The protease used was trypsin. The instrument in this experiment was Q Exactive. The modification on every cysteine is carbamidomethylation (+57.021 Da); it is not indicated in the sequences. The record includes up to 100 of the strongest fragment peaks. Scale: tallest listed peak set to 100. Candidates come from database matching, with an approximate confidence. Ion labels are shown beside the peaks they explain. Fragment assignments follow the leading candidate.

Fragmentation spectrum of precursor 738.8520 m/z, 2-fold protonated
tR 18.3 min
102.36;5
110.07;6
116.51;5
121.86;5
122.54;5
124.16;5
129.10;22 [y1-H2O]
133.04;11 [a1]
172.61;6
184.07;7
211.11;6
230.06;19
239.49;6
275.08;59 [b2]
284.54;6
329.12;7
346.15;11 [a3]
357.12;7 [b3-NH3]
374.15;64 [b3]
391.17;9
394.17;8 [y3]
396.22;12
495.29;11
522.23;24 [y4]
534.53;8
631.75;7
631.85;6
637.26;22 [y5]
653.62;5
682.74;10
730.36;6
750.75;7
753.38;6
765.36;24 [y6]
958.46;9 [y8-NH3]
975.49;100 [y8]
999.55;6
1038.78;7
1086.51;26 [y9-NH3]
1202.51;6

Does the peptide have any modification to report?
Nope.

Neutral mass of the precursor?
First m/z − 1.00728, then × 2: 1475.689 Da.

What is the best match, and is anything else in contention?
CNVQPIKDQCSK (confidence 0.99)

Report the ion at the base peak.
That peak, m/z 975.49, is y8: the last 8 residues (PIKDQCSK), charge 1+.

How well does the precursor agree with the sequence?
The theoretical value, m/z 738.8503, yields a relative error of +2.3 ppm.